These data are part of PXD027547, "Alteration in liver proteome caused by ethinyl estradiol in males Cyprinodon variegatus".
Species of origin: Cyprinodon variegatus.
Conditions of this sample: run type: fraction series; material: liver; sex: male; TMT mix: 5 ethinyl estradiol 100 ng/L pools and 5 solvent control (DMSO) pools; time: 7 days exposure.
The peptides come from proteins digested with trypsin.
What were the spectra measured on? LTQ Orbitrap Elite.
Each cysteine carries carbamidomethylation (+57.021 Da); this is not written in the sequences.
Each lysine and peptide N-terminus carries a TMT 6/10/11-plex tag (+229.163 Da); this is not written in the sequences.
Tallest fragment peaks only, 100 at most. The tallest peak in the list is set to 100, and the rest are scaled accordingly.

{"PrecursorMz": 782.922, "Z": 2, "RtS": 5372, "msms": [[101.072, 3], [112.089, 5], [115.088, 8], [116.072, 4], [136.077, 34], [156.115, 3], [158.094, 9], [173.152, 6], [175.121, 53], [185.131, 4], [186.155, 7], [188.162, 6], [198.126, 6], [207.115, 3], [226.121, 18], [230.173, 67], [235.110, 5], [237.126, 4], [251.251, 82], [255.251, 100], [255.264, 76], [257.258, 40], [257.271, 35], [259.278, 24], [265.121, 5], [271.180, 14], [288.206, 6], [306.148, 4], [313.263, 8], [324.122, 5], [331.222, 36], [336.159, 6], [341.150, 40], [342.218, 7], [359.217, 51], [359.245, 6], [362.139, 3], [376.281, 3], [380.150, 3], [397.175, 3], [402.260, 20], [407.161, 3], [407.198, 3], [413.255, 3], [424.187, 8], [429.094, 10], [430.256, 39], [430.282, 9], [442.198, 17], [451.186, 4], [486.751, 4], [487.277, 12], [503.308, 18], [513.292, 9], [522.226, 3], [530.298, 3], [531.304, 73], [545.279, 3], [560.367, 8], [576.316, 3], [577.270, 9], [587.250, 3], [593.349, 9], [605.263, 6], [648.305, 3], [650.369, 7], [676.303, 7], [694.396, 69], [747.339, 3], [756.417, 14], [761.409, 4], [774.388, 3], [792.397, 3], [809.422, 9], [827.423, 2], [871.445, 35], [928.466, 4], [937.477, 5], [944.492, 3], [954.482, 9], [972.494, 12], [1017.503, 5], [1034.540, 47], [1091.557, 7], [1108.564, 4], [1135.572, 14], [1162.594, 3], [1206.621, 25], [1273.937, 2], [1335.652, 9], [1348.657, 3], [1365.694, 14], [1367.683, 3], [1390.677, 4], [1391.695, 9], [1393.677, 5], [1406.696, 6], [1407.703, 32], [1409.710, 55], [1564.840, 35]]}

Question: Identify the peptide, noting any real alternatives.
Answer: EATPQDTYAALR (90%)

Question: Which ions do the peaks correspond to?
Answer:
101.072,imm Q
112.089,imm R-NH3
136.077,imm Y
158.094,y1-NH3
175.121,y1
185.131,int AL
198.126,int PQ-CO
207.115,int YA-CO
226.121,int PQ
230.173,cleaved tag
235.110,int YA
237.126,int TY-CO
265.121,int TY
271.180,y2-NH3
288.206,y2
306.148,int YAA
331.222,a1
336.159,int TYA
341.150,int PQD
342.218,y3-NH3
359.217,b1
359.245,y3
362.139,int DTY-H2O
380.150,int DTY
402.260,a2
407.198,int TYAA
413.255,y4-NH3
430.256,b2
430.282,y4
442.198,int TPQD
451.186,int DTYA
503.308,a3
513.292,b3-H2O
531.304,b3
576.316,y5-NH3
593.349,y5
605.263,int PQDTY
676.303,int PQDTYA
694.396,y6
756.417,b5
792.397,y7-NH3
809.422,y7
871.445,b6
937.477,y8
954.482,b7-H2O
972.494,b7
1017.503,y9-NH3
1034.540,y9
1206.621,y11
1564.840,p